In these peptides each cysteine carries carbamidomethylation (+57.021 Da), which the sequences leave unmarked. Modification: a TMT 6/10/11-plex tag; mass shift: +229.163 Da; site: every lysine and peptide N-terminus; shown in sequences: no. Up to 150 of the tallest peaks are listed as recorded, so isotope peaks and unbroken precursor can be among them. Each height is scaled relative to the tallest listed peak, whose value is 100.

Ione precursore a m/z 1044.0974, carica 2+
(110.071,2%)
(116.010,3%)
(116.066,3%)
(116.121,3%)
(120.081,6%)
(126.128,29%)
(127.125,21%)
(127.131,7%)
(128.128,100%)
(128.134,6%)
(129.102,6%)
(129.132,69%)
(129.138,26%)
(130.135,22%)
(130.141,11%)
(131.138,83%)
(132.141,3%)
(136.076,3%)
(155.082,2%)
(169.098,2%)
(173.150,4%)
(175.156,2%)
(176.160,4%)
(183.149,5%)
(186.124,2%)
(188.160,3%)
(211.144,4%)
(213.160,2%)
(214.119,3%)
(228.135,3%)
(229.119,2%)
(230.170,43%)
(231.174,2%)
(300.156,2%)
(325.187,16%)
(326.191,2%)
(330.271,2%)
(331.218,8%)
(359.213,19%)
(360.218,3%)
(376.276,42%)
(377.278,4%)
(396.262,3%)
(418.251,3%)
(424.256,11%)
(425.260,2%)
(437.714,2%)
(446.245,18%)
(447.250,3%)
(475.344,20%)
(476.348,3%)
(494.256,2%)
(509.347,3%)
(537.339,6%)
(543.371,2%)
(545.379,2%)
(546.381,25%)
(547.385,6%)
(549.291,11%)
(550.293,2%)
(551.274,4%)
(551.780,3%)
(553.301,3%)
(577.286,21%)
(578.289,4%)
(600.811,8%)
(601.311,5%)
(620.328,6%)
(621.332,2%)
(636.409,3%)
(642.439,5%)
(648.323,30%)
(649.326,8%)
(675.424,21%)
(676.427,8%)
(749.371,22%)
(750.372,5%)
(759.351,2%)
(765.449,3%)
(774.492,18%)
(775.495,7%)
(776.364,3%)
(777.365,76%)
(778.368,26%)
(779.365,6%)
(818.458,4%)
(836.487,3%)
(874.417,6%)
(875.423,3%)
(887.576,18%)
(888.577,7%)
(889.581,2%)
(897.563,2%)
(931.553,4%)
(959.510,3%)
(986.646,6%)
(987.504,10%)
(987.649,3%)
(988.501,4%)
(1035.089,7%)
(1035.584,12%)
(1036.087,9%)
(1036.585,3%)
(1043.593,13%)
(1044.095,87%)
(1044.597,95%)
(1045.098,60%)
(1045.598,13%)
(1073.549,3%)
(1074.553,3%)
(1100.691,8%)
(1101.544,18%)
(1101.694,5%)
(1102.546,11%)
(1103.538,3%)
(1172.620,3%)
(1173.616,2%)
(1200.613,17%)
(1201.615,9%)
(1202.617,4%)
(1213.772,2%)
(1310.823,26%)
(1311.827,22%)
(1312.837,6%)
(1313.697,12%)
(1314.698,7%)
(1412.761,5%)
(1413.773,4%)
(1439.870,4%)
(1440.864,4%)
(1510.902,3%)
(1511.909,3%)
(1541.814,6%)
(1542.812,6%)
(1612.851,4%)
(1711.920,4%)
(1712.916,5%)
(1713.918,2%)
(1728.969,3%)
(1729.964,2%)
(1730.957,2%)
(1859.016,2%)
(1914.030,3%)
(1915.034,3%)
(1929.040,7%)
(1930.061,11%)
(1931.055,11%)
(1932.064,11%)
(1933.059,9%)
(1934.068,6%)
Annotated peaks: reporter ion = 126.128, reporter ion = 127.125, reporter ion = 127.131, reporter ion = 128.128, reporter ion = 128.134, reporter ion = 129.132, reporter ion = 129.138, reporter ion = 130.135, reporter ion = 130.141, reporter ion = 131.138, reporter ion iso1 = 132.141, int(PL-CO) = 183.149, int(NV-CO) = 186.124, int(PL) = 211.144, int(VI) = 213.160, int(NV) = 214.119, int(LN) = 228.135, int(VE) = 229.119, whole tag = 230.170, whole tag iso1 = 231.174, int(VEA) = 300.156, int(PLN) = 325.187, int(PLN) iso1 = 326.191, a1+ = 331.218, b1+ = 359.213, b1+ iso1 = 360.218, y1+ = 376.276, y1+ iso1 = 377.278, a2+ = 418.251, int(PLNV) = 424.256, int(PLNV) iso1 = 425.260, b2+ = 446.245, b2+ iso1 = 447.250, y2+ = 475.344, y2+ iso1 = 476.348, int(PLNVI) = 537.339, y3+ = 546.381, y3+ iso1 = 547.385, a3+ = 549.291, a3+ iso1 = 550.293, b3+ = 577.286, b3+ iso1 = 578.289, a4+ = 620.328, a4+ iso1 = 621.332, int(PLNVIV) = 636.409, b4+ = 648.323, b4+ iso1 = 649.326, y4+ = 675.424, y4+ iso1 = 676.427, a5+ = 749.371, a5+ iso1 = 750.372, b5-H2O+ = 759.351, y5+ = 774.492, y5+ iso1 = 775.495, b5+ = 777.365, b5+ iso1 = 778.368, b5+ iso2 = 779.365, b6+ = 874.417, b6+ iso1 = 875.423, y6+ = 887.576, y6+ iso1 = 888.577, y6+ iso2 = 889.581, a7+ = 959.510, y7+ = 986.646, b7+ = 987.504, y7+ iso1 = 987.649, b7+ iso1 = 988.501, parent-H2O++ = 1035.089, parent-NH3++ = 1035.584, parent-NH3++ iso1 = 1036.087, parent-NH3++ iso2 = 1036.585, parent++ = 1044.095, parent++ iso1 = 1044.597, parent++ iso2 = 1045.098, parent++ iso3 = 1045.598, a8+ = 1073.549, a8+ iso1 = 1074.553, y8+ = 1100.691, b8+ = 1101.544, y8+ iso1 = 1101.694, b8+ iso1 = 1102.546, b8+ iso2 = 1103.538, a9+ = 1172.620, a9+ iso1 = 1173.616, b9+ = 1200.613, b9+ iso1 = 1201.615, b9+ iso2 = 1202.617, y9+ = 1213.772, y10+ = 1310.823, y10+ iso1 = 1311.827, y10+ iso2 = 1312.837, b10+ = 1313.697, b10+ iso1 = 1314.698, b11+ = 1412.761, b11+ iso1 = 1413.773, y11+ = 1439.870, y11+ iso1 = 1440.864, y12+ = 1510.902, y12+ iso1 = 1511.909, b12+ = 1541.814, b12+ iso1 = 1542.812, b13+ = 1612.851, b14+ = 1711.920, b14+ iso1 = 1712.916, b14+ iso2 = 1713.918, y14+ = 1728.969, y14+ iso1 = 1729.964, y14+ iso2 = 1730.957
Possible identities: {"ESMAEPLNVIVEAVK": "99%"}
PTMs: only the fixed ones | Molecular formula: C87[13C]8H161N19[15N]2O28S | Monoisotopic mass: 2086.1750 Da | Backbone bonds with an ion: 14 of 14 | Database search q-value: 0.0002 | Measured neutral mass: 2086.180 Da

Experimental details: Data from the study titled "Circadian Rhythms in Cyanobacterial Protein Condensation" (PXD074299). The analysed material came from Synechococcus elongatus PCC 7942 = FACHB-805. Digested with trypsin. Acquisition: HCD on Orbitrap Fusion Lumos.